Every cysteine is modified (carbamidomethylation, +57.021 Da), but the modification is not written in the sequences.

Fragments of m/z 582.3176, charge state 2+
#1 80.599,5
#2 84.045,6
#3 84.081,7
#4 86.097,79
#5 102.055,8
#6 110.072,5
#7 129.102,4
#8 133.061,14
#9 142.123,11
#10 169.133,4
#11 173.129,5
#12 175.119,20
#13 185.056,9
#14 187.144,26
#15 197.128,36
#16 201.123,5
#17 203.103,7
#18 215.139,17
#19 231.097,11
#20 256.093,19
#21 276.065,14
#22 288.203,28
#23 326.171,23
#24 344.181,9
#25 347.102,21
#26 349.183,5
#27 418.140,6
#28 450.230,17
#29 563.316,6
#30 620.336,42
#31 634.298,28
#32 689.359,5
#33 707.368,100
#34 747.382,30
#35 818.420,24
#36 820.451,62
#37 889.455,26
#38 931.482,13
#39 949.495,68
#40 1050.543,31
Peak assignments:
mz,ion
175.119,y1
349.183,y3
450.230,y4
563.316,y5
620.336,y6
707.368,y7
820.451,y8
949.495,y9
1050.543,y10
215.139,b2
344.181,b3
689.359,y7-H2O
931.482,y9-H2O
197.128,b2-H2O
326.171,b3-H2O
187.144,a2
173.129,internal LS-CO
201.123,internal LS
203.103,internal TE-CO
231.097,internal TE
84.045,imm(E-H2O)
86.097,imm(L/I)
102.055,imm(E)
Match: ITELSGLTSSR (0.99)
Modified residues: none | Monoisotopic mass: 1162.6194 Da | Share of listed intensity explained: 70% | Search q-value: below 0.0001 | Measured neutral mass: 1162.621 Da
Probable second peptide in the scan: DCAAIACDLR/2 at m/z 582.76, with b2 276.065, y2 288.203, b3 347.102, b4 418.140, y5 634.298, y6 747.382, y7 818.420, y8 889.455

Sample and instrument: Species: Schistosoma mansoni. Cleaved with trypsin.